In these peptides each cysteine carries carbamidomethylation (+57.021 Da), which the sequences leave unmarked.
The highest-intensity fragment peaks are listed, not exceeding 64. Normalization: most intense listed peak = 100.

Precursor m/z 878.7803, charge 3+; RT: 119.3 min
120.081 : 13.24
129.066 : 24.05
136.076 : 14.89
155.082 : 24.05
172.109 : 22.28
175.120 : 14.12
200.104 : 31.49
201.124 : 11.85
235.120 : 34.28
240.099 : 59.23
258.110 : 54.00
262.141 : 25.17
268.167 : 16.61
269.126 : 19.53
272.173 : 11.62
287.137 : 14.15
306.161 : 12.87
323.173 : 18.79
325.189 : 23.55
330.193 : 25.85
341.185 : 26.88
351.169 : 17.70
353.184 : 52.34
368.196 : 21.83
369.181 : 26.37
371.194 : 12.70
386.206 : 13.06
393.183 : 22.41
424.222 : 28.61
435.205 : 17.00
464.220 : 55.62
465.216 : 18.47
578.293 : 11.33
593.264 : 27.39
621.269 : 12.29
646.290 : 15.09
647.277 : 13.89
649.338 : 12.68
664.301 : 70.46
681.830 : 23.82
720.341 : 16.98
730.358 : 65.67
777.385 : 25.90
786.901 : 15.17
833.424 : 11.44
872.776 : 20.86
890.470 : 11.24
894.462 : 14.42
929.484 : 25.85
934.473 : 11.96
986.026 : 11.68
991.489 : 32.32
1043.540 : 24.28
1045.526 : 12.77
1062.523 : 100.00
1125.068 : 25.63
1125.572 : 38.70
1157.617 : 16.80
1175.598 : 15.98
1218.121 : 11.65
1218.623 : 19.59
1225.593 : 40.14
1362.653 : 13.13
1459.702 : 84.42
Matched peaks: 129.066 = int AG; 136.076 = Y immonium; 172.109 = a2; 175.120 = y1; 200.104 = b2; 235.120 = int PH; 269.126 = b3-H2O; 287.137 = b3; 306.161 = y2; 368.196 = b4-H2O; 369.181 = b4-NH3; 386.206 = b4; 435.205 = y3; 621.269 = y5; 646.290 = b6-H2O; 647.277 = b6-NH3; 664.301 = b6; 681.830 = y12²⁺; 720.341 = y6; 730.358 = y13²⁺; 777.385 = b7; 786.901 = b14²⁺; 833.424 = y7; 872.776 = parent-H2O³⁺; 929.484 = y17²⁺; 934.473 = y8; 986.026 = y18²⁺; 991.489 = y9; 1043.540 = y19²⁺; 1045.526 = b10-NH3; 1062.523 = y10; 1125.068 = y20²⁺; 1125.572 = y20²⁺ isotope; 1157.617 = b11-H2O; 1218.121 = y22²⁺; 1218.623 = y22²⁺ isotope; 1225.593 = y11; 1362.653 = y12; 1459.702 = y13
Leading candidate: QASVYDIATLLPHYAGTLVADEMR
Probability correct: 99%
Runners-up: none in contention
PTMs: none
Chemical formula: C117H184N30O37S
Precursor error: +1.2 ppm
Share of listed intensity explained: 63%
Protein: Phosphoglycerate kinase (pgk, P9WID1)
Position in protein: 164-187

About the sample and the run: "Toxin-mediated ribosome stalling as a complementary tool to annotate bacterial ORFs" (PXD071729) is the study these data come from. organism=Mycobacterium tuberculosis H37Rv. The protein sample was treated with trypsin for digestion. Instrument used: Orbitrap Eclipse.